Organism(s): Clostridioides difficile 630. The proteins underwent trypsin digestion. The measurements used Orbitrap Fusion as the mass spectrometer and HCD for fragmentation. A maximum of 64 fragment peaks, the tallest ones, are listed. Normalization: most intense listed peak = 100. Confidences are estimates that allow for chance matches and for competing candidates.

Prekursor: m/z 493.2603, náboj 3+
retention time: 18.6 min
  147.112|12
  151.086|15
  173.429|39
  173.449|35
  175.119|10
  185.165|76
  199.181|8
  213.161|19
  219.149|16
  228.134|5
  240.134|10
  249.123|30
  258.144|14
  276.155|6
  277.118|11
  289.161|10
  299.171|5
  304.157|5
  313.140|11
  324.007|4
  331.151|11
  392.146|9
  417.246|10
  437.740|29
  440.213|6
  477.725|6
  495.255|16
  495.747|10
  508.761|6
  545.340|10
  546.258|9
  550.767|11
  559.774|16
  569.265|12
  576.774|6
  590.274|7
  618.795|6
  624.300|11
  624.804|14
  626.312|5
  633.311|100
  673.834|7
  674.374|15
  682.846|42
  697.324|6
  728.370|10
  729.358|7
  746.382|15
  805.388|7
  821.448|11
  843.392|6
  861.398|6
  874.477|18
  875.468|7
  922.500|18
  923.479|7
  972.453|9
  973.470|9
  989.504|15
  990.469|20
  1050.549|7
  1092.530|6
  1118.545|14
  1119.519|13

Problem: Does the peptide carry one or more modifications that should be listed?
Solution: No, none.

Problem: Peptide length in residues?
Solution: Its length is 12 residues.

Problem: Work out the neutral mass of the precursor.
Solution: By the relation M = (m/z − 1.00728) × 3, M is 1476.759 Da.

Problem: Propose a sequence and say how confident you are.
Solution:
1) IVFEDKREGQEK, probability 0.99

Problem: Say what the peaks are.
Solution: 147.112 = y_1, 185.165 = a_2, 213.161 = b_2, 249.123 = FE-CO internal, 258.144 = y_2-H2O, 276.155 = y_2, 277.118 = FE internal, 392.146 = FED internal, 437.740 = y_7^2, 495.255 = y_8^2, 550.767 = y_9-H2O^2, 559.774 = y_9^2, 590.274 = y_5, 624.300 = y_10-H2O^2, 624.804 = y_10-NH3^2, 633.311 = y_10^2, 673.834 = y_11-H2O^2, 682.846 = y_11^2, 728.370 = y_6-H2O, 729.358 = y_6-NH3, 746.382 = y_6, 874.477 = y_7, 989.504 = y_8, 1118.545 = y_9